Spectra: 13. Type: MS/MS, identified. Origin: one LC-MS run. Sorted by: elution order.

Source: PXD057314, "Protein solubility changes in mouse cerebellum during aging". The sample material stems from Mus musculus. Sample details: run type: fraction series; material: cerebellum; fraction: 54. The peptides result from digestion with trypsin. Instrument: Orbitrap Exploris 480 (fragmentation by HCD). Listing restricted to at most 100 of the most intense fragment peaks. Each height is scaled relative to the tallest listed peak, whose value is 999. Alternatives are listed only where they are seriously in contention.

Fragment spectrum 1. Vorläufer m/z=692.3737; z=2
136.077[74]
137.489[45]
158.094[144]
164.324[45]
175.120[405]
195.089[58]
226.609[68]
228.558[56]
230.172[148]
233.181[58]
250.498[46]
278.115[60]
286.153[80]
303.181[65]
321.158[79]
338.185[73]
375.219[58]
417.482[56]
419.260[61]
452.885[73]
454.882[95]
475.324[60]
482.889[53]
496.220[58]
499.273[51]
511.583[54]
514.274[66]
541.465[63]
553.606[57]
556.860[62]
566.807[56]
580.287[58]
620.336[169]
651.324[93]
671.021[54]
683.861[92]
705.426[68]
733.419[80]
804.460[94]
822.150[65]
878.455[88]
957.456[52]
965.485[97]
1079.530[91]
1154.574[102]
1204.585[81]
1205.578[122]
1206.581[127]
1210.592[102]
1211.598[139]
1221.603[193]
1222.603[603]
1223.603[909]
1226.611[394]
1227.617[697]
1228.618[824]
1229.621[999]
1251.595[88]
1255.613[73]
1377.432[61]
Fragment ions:
  175.12 y1
  620.34 b3
  158.09 y1-NH3
  965.49 y8
  804.46 b5
  651.32 y5
  683.86 precursor-NH3 2+
  878.46 y7
  733.42 b4
  321.16 y2-NH3
  136.08 Y immonium
  338.19 y2
  705.43 a4
  419.26 b1
  580.29 y4
Putative peptide: [+304.2071]-NSNIAQNYR, 99%
Source protein: Protein MTSS 2 (Mtss2, Q6P9S0); Stretches of unproven order: Q6-N7

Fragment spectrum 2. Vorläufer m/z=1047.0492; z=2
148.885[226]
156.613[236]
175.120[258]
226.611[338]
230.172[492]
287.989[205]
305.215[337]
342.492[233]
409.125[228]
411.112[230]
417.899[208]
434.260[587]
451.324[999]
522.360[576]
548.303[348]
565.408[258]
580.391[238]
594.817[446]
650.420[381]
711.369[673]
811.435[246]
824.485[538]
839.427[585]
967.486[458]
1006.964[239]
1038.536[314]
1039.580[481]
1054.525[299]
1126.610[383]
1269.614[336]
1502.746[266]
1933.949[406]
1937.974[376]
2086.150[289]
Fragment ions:
  451.32 y1
  711.37 b3
  434.26 b1
  839.43 b4
  522.36 y2
  824.49 y5
  1039.58 y7
  967.49 b5
  1126.61 y8
  650.42 y3
  548.30 b2
  305.22 tag ion
  1269.61 b8
  1038.54 precursor-NH3 2+
  1054.53 b6
  811.44 a4
Putative peptide: [+304.2071]-ENYQQSSQSSQAK[+304.2071], 99%
Source protein: BBSome complex member BBS7 (Bbs7, Q8K2G4); Stretches of unproven order: S7-Q8

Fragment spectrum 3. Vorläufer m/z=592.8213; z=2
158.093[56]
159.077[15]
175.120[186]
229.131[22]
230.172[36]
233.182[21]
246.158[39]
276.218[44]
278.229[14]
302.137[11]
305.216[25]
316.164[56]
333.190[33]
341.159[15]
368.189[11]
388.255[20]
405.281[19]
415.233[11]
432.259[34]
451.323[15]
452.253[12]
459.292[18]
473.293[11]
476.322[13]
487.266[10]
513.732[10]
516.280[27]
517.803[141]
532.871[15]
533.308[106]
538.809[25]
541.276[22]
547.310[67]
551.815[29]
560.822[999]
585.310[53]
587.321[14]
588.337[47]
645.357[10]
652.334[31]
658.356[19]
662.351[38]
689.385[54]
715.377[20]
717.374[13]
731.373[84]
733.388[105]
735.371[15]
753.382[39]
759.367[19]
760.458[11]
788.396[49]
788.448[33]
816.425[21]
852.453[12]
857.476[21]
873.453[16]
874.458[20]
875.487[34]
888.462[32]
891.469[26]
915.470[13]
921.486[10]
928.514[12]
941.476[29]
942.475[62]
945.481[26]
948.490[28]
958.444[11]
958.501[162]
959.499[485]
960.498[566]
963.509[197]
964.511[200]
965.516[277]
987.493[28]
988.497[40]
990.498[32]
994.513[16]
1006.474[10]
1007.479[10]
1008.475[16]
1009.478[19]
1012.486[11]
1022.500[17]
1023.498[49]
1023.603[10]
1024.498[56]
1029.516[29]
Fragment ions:
  560.82 precursor-CH4SO 2+
  175.12 y1
  533.31 y5
  733.39 y7
  158.09 y1-NH3
  316.16 y3-NH3
  689.39 b4-CH4SO
  588.34 b3-CH4SO
  753.38 b4
  246.16 y2
  662.35 y6
  432.26 y4
  875.49 b6-CH4SO
  788.45 b5-CH4SO
  333.19 y3
  652.33 b3
  516.28 y5-NH3
  305.22 tag ion
  229.13 y2-NH3
  715.38 y7-H2O
  459.29 b2-CH4SO
  735.37 b4-H2O
  852.45 b5
  452.25 b1
  415.23 y4-NH3
Putative peptide: [+304.2071]-M[+15.9949]AETVSAR, 99%
Source protein: G protein-regulated inducer of neurite outgrowth 1 (Gprin1, Q3UNH4); Stretches of unproven order: none

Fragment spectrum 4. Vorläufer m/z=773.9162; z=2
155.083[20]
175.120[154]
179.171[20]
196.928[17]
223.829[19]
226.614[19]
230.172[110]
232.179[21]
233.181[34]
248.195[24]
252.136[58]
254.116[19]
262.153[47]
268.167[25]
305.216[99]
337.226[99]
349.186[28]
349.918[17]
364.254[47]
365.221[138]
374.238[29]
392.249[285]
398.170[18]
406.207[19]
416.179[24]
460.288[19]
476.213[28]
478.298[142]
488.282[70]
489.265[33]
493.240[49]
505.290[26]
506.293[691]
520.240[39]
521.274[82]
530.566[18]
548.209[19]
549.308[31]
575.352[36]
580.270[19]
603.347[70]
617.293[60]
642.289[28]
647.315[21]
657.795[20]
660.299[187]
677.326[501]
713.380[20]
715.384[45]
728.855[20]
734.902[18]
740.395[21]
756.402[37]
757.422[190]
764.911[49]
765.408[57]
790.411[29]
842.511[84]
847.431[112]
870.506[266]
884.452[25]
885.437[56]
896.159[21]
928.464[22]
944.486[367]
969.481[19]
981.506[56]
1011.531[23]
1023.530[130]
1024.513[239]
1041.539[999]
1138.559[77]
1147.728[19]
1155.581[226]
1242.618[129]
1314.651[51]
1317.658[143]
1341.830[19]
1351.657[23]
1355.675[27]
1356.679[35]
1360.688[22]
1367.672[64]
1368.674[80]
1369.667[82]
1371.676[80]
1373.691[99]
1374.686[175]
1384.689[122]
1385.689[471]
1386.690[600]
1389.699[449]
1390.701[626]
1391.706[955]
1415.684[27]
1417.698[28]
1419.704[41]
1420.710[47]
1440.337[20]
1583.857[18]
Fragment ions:
  1041.54 y11
  506.29 b2
  677.33 y7
  944.49 y10
  392.25 b1
  870.51 b6
  1024.51 y11-NH3
  1155.58 y12
  757.42 b5
  660.30 y7-NH3
  175.12 y1
  478.30 a2
  365.22 PPGI internal
  1023.53 y11-H2O
  847.43 y9
  305.22 tag ion
  842.51 a6
  521.27 y11 2+
  1138.56 y12-NH3
  488.28 b2-H2O
  603.35 b3
  252.14 PPG internal
  765.41 precursor-NH3 2+
  493.24 y5
  764.91 precursor-H2O 2+
  262.15 y2
  364.25 a1
  575.35 a3
  1356.68 b12-NH3 13C
  489.27 b2-NH3
  549.31 PPGIPS internal
  790.41 y8
  476.21 y5-NH3
  349.19 y3
  1355.68 b12-NH3
  268.17 PGI internal
  416.18 PSSGS internal
  740.40 b5-NH3
  155.08 PG internal
  580.27 y6
  406.21 y4
Putative peptide: [+304.2071]-SNPPGIPSSGSSR, 99%
Source protein: Zinc finger C2HC domain-containing protein 1A (Zc2hc1a, Q8BJH1); Stretches of unproven order: none

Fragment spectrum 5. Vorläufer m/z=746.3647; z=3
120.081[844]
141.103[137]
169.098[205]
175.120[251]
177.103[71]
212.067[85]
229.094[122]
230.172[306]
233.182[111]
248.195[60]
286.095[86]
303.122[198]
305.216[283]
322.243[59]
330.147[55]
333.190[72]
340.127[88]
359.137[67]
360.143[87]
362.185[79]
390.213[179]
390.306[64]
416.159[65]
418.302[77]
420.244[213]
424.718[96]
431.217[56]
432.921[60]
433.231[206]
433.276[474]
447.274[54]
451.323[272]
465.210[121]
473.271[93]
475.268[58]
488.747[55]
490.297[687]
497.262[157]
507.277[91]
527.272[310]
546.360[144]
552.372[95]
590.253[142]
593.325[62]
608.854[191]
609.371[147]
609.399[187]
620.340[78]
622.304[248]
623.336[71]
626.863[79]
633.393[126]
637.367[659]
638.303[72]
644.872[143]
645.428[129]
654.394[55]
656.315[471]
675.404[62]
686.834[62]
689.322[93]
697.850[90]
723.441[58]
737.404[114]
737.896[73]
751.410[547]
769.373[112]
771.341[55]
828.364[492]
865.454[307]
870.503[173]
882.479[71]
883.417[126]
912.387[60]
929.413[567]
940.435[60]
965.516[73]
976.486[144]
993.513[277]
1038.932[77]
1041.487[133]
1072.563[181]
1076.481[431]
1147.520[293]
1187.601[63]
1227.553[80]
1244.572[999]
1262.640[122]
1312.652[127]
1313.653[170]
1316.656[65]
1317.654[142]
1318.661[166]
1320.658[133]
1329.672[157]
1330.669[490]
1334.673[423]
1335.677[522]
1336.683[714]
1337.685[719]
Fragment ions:
  1244.57 y12
  120.08 F immonium
  490.30 b2
  637.37 b3
  929.41 y9
  751.41 b4
  828.36 y8
  433.28 b1
  656.32 y6
  1076.48 y10
  527.27 y5
  865.45 b5
  1147.52 y11
  305.22 tag ion
  993.51 b6
  175.12 y1
  169.10 PA internal
  1072.56 b7-H2O
  390.21 y4
  609.37 a3
  976.49 b6-NH3
  141.10 PA-CO internal
  229.09 NN internal
  465.21 y9 2+
  473.27 b2-NH3
  1227.55 y12-NH3
  620.34 b3-NH3
  965.52 a6
  333.19 y3
  638.30 y6-H2O
  912.39 y9-NH3
  771.34 y7
Putative peptide: [+304.2071]-QGFNNQPAFTGDEHGSAR, 99%
Source protein: Mediator of RNA polymerase II transcription subunit 12-like protein (Med12l, Q8BQM9); Stretches of unproven order: S16-A17

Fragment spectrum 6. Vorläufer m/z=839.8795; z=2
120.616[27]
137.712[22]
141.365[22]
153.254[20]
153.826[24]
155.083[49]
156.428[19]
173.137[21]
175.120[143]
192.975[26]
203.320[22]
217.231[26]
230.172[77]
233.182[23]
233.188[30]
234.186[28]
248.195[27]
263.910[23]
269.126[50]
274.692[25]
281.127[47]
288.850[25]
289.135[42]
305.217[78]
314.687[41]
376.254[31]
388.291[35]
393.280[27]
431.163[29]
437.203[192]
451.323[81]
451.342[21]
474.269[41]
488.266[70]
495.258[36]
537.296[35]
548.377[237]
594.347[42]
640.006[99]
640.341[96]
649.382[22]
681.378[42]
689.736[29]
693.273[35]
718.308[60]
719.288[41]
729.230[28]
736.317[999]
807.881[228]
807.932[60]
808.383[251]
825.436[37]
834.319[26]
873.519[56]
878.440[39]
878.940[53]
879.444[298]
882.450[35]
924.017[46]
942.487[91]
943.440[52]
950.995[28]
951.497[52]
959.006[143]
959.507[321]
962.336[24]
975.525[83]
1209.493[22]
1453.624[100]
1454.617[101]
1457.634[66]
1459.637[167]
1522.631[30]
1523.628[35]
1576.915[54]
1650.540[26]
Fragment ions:
  736.32 y6
  879.44 b6-CH4SO
  808.38 precursor-CH4SO 2+ 13C
  807.88 precursor-CH4SO 2+
  437.20 y3
  175.12 y1
  305.22 tag ion
  718.31 y6-H2O
  943.44 b6
  594.35 b3
  289.14 y2-NH3
  681.38 b4
  719.29 y6-NH3
  431.16 PSDM internal
  834.32 y7-NH3
  1209.49 y11-CH4SO
Putative peptide: [+304.2071]-TTSSM[+15.9949]DPSDMMR, 90%
Source protein: MAP/microtubule affinity-regulating kinase 3 (Mark3, Q03141); Stretches of unproven order: T1-S3, M5-D6, P7-D9

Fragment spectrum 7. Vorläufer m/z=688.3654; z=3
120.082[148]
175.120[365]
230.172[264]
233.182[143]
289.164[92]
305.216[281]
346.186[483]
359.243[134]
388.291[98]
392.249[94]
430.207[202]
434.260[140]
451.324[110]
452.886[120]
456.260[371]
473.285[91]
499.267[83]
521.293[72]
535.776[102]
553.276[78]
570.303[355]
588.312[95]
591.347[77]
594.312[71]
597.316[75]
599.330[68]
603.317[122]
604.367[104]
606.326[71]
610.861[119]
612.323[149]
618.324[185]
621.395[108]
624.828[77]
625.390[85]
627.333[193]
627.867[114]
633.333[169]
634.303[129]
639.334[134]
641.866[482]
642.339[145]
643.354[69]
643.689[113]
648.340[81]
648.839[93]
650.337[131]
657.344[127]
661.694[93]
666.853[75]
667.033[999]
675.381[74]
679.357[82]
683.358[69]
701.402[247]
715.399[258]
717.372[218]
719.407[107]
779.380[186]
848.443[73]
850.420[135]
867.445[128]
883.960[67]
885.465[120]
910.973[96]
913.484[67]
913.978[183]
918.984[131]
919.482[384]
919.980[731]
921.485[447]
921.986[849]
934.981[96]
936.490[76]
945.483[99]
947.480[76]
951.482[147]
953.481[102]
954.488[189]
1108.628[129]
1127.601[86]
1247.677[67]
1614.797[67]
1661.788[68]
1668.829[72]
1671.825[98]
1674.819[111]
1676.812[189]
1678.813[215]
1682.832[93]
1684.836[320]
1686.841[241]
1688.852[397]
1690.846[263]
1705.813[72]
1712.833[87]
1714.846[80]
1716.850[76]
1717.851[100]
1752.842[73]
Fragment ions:
  667.03 precursor-CH4SO 3+
  641.87 b6 2+
  175.12 y1
  570.30 y5-CH4SO
  305.22 tag ion
  715.40 b7 2+
  717.37 y6-CH4SO
  779.38 b4
  120.08 F immonium
  850.42 b5
  650.34 b3
  634.30 y5
  392.25 b1
  289.16 y2
  521.29 b2
Putative peptide: [+304.2071]-SEEEAK[+304.2071]FPTM[+15.9949]NR, 90%
Source protein: Protein kinase C delta type (Prkcd, P28867); Stretches of unproven order: P8-M10

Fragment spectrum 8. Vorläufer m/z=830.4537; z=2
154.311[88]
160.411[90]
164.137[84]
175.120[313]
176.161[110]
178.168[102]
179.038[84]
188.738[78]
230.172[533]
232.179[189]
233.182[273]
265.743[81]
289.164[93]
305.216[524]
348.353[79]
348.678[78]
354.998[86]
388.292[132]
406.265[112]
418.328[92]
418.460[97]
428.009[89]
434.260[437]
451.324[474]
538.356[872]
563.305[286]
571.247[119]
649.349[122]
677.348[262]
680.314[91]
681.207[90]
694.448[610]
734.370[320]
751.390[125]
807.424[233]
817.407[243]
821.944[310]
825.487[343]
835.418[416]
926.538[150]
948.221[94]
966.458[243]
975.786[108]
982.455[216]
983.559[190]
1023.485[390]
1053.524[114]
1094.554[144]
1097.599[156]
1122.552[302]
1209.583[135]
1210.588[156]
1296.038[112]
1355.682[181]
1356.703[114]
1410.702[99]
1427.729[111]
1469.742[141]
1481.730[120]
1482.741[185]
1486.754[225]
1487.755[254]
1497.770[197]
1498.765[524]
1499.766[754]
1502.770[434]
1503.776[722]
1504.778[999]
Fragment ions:
  538.36 y2
  694.45 y4
  305.22 tag ion
  451.32 y1
  434.26 b1
  835.42 b5
  1023.49 b7
  825.49 y5
  734.37 b4
  821.94 precursor-NH3 2+
  1122.55 b8
  563.31 b2
  677.35 b3
  966.46 b6
  817.41 b5-H2O
  807.42 a5
  983.56 y7
  1097.60 y8
  1210.59 b9 13C
  926.54 y6
  1094.55 a8
  1209.58 b9
  649.35 a3
  406.27 a1
Putative peptide: [+304.2071]-EENGTMGVSK[+304.2071], 99%
Source protein: THO complex subunit 2 (Thoc2, B1AZI6); Stretches of unproven order: none

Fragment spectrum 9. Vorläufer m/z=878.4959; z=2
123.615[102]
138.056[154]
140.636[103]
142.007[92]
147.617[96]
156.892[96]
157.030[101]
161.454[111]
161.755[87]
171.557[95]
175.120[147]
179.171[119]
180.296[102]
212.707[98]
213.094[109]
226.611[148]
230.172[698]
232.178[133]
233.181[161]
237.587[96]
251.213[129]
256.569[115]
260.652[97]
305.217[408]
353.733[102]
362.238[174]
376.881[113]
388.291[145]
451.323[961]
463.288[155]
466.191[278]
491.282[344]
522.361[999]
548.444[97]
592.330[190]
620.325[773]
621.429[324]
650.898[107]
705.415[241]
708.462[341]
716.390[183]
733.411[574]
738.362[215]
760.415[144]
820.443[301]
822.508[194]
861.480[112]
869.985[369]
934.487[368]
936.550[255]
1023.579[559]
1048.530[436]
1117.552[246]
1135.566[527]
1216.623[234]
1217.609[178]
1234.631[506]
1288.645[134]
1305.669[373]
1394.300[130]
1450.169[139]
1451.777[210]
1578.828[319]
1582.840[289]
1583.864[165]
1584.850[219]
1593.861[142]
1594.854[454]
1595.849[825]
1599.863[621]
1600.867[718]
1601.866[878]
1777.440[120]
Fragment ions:
  522.36 y2
  451.32 y1
  620.33 b3
  733.41 b4
  1023.58 y7
  1135.57 b8
  1234.63 b9
  1048.53 b7
  305.22 tag ion
  1305.67 b10
  869.99 precursor-NH3 2+
  934.49 b6
  491.28 b2
  708.46 y4
  621.43 y3
  820.44 b5
  936.55 y6
  1117.55 b8-H2O
  705.42 a4
  1216.62 b9-H2O
  822.51 y5
  592.33 a3
  1217.61 b9-NH3
  362.24 b1
  463.29 a2
  1288.65 b10-NH3
Putative peptide: [+304.2071]-GEELSNNSVAK[+304.2071], 99%
Source protein: G protein-coupled receptor associated sorting protein 3 (Gprasp3, Q6PB60); Stretches of unproven order: none

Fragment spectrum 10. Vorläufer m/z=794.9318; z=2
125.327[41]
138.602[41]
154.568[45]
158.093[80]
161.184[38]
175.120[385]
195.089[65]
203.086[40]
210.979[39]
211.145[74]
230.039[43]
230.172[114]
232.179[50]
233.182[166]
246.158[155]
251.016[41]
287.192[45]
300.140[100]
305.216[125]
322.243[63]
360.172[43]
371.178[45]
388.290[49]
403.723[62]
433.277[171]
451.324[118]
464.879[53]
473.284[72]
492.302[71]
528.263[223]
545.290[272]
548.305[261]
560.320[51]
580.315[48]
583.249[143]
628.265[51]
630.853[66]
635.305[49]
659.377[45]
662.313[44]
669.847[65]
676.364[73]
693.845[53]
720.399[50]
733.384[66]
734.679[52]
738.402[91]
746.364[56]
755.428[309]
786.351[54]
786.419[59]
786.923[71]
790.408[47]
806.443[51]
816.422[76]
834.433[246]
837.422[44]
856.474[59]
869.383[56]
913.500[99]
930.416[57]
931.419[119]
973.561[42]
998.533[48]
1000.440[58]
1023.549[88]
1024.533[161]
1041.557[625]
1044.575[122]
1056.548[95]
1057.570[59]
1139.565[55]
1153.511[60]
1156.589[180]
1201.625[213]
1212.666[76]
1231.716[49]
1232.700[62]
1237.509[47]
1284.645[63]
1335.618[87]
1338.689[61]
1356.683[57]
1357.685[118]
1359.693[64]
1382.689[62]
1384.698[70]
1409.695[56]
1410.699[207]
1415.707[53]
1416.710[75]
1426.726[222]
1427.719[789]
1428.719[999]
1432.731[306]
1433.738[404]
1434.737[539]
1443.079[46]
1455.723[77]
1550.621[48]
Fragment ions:
  1041.56 y10
  175.12 y1
  755.43 y7
  545.29 y5
  548.31 b2
  834.43 b5
  528.26 y5-NH3
  1156.59 y11
  433.28 b1
  1024.53 y10-NH3
  246.16 y2
  305.22 tag ion
  1044.58 b7
  300.14 PAM internal
  913.50 y9
  738.40 y7-NH3
  1023.55 y10-H2O
  158.09 y1-NH3
  816.42 b5-H2O
  1212.67 b9
  676.36 b3
  786.92 precursor-NH3 2+ 13C
  733.38 b4
  856.47 y8
  786.42 precursor-NH3 2+
  1139.57 y11-NH3
  806.44 a5
  371.18 PAMA internal
  360.17 y3-NH3
Putative peptide: [+304.2071]-QDQGTPLPAMAR, 99%
Source protein: Tyrosine-protein phosphatase non-receptor type 14 (Ptpn14, Q62130); Stretches of unproven order: P6-L7, P8-A9

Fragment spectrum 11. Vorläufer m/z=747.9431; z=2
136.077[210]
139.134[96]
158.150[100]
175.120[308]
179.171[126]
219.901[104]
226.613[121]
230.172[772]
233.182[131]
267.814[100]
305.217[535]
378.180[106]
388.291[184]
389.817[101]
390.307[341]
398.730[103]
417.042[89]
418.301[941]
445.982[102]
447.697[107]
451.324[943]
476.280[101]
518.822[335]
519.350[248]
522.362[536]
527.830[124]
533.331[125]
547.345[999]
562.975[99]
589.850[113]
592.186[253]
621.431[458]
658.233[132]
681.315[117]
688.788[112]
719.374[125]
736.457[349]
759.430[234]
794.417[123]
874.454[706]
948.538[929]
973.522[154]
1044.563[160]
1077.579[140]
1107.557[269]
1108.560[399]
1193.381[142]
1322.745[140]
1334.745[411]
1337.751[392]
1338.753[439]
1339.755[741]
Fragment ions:
  547.35 b2
  451.32 y1
  418.30 b1
  948.54 y6
  874.45 b5
  522.36 y2
  305.22 tag ion
  621.43 y3
  736.46 y4
  390.31 a1
  519.35 a2
  759.43 b4
  1044.56 b7
  973.52 b6
  1077.58 y7
Putative peptide: [+304.2071]-LEPDDVAK[+304.2071], 99%
Source protein: Transport and Golgi organization protein 6 homolog (Tango6, Q8C3S2); Stretches of unproven order: P3-D4

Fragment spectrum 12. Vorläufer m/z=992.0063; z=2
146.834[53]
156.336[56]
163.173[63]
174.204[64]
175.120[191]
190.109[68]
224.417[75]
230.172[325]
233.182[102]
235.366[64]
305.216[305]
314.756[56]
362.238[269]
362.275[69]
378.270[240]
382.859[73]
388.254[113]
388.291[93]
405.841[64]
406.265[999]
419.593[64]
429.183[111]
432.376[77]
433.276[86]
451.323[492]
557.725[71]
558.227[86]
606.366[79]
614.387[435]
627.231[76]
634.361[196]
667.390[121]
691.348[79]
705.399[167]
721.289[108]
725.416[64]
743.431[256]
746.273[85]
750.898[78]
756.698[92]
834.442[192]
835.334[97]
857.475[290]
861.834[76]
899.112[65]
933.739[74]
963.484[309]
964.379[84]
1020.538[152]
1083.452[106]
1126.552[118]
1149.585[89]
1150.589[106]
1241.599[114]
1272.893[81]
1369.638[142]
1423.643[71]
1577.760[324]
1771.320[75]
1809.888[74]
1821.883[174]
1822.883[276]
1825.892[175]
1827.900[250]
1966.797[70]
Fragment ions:
  406.27 b1
  451.32 y1
  614.39 y2
  1577.76 y10
  963.48 b6
  305.22 tag ion
  857.48 y4
  743.43 y3
  378.27 a1
  634.36 b3
  834.44 b5
  705.40 b4
  1020.54 y5
  1369.64 b9
  1126.55 b7
  429.18 PMAE internal
  721.29 PMAEEY internal
  1150.59 y6 13C
  1149.59 y6
  558.23 PMAEE internal
  606.37 a3
  725.42 y3-H2O
Putative peptide: [+304.2071]-TPMAEEYNEYK[+304.2071], 90%
Source protein: Protein FAM13A (Fam13a, Q8BGI4); Stretches of unproven order: P2-M3

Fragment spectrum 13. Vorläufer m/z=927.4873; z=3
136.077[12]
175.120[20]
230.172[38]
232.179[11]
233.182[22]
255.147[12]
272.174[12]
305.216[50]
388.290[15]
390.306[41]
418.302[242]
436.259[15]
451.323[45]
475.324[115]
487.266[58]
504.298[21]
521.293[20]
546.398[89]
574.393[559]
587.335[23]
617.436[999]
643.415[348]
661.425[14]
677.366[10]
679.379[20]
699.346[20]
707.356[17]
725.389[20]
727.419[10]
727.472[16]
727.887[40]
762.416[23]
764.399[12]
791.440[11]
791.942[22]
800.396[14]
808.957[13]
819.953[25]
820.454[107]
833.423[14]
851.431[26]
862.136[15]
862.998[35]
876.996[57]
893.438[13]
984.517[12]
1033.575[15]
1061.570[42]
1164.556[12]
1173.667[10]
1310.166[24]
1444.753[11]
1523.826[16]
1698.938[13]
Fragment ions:
  487.27 y4
  305.22 tag ion
  175.12 y1
  521.29 b2
  699.35 y6
  707.36 b4
  800.40 y7
  893.44 b5
  808.96 y12 2+
  272.17 y2
  1164.56 b8
  984.52 y9
  255.15 y2-NH3
Putative peptide: [+304.2071]-TDGEWVGDK[+304.2071]AEALTPDSQPR, 90%
Source protein: Zinc finger and BTB domain-containing protein 4 (Zbtb4, Q5F293); Stretches of unproven order: T1-D2, G3-E4, V6-D8, K9-E11, A12-L13, P15-D16, S17-Q18